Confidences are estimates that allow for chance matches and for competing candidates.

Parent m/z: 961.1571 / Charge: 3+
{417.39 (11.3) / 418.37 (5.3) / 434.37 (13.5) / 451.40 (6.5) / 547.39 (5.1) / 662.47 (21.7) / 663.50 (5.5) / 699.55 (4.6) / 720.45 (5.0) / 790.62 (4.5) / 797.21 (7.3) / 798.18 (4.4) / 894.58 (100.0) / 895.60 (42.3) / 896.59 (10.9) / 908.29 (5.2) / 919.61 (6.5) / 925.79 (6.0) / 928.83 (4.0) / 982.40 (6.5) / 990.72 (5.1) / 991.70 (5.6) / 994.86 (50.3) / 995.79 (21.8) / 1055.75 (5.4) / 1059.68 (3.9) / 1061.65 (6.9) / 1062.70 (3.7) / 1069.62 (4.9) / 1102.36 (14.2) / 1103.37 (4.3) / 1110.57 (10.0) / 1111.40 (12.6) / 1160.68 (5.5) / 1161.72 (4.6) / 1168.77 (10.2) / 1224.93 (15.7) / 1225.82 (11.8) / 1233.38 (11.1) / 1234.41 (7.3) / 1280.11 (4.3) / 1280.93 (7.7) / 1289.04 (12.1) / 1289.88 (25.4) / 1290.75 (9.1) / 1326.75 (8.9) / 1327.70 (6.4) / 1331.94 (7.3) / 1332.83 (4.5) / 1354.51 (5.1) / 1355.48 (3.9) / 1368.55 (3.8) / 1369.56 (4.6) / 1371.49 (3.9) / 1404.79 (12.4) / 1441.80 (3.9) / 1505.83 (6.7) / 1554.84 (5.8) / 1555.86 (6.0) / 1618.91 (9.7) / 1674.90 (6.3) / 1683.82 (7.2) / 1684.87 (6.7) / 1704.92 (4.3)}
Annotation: 417.39 -> y3 | 894.58 -> y7 | 797.21 -> y13++ | 982.40 -> y17++ | 1110.57 -> y19++ | 1224.93 -> y21++ | 434.37 -> b1 | 547.39 -> b2 | 662.47 -> b3 | 790.62 -> b4 | 919.61 -> b5 | 990.72 -> b6 | 1061.65 -> b7 | 1160.68 -> b8 | 994.86 -> b15++ | 1233.38 -> b19++ | 1354.51 -> b21++ | 1704.92 -> y14-NH3 | 1289.88 -> b20++ or b9 | 663.50 -> b3 13C | 895.60 -> y7 13C | 1062.70 -> b7 13C | 1161.72 -> b8 13C
Sequences that fit:
* (itraq8)-EIDQEAAVEVSQLRDPQHDLER (firm, 99%)
Modifications: an iTRAQ 8-plex tag on the N-terminus
Calculated mass: 2880.4520 Da
Precursor error: -0.9 ppm
Backbone bonds with an ion: 12 of 21
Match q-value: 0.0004
From protein: Cytochrome b-c1 complex subunit Rieske, mitochondrial (Uqcrfs1, P20788)
Protein positions: 183-204
Measured neutral mass: 2880.449 Da
Residues the ladder does not order: V10-D15, P16-D19, L20-E21

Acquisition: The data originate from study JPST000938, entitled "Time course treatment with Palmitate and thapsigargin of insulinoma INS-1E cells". The sample is from Rattus rattus. Conditions of this sample: material: INS-1E insulinoma cells; strain: INS-1E. enzyme=trypsin. The instrument in this experiment was LTQ Orbitrap Velos; ions were fragmented by CID. Fragments were measured at unit resolution, so match them within 0.5 m/z.